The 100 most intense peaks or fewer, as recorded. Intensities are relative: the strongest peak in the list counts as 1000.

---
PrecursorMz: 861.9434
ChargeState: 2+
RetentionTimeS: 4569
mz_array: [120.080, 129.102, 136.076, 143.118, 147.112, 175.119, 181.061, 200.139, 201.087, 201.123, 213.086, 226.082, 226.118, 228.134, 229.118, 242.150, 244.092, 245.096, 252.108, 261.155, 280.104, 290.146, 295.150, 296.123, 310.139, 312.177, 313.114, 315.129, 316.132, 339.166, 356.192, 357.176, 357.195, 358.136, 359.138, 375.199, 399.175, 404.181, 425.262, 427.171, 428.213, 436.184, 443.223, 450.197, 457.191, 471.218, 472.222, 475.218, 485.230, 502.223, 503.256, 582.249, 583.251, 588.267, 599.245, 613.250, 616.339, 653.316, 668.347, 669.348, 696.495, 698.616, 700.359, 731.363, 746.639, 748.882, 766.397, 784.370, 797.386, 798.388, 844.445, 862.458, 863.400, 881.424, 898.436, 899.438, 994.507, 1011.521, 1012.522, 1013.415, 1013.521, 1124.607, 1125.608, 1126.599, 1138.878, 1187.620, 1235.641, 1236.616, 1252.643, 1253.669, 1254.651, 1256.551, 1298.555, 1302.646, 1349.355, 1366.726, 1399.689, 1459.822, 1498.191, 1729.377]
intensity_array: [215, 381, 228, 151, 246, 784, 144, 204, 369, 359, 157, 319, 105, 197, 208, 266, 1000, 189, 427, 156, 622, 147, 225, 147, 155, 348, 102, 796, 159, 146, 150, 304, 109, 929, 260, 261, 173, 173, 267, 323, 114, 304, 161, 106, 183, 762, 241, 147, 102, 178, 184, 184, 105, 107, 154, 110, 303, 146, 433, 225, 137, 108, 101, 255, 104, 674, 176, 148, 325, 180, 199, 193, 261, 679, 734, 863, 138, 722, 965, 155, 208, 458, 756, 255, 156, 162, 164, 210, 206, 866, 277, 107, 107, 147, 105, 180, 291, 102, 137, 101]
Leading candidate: (+43.01)-AENLQLLTENELHR (confident)
Chemical formula: C72H119N23O26; Calculated monoisotopic mass: 1721.8697 Da; Precursor error: +1.5 ppm; Share of listed intensity explained: 34%; Protein's organism: Homo sapiens; Precursor neutral mass: 1721.872 Da; Stretches of unproven order: A1-E2, N10-E11
Peak annotations:
  175.12 y1+
  226.08 b2-H2O+
  244.09 b2+
  245.10 b2+ iso1
  295.15 y2-NH3+
  312.18 y2+
  339.17 int(ENL-H2O)
  356.19 int(NLQ)
  357.18 int(ENL)
  358.14 b3+
  359.14 b3+ iso1
  425.26 y3+
  443.22 a4+
  471.22 b4+
  472.22 b4+ iso1
  582.25 b5-NH3+
  583.25 b5-NH3+ iso1
  668.35 y5+
  669.35 y5+ iso1
  797.39 y6+
  798.39 y6+ iso1
  898.44 y7+
  1011.52 y8+
  1124.61 y9+
  1235.64 y10-NH3+

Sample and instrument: The origin of the sample is Homo sapiens. Sample conditions: clinical group: histologically normal; time: fetal; material: placenta; extract: basic reversed-phase peptide fractionation; method: basic reversed-phase fractionation, LTQ Orbitrap Elite; fraction: 03. Enzyme used for proteolysis: trypsin. Tandem mass spectra were obtained by HCD.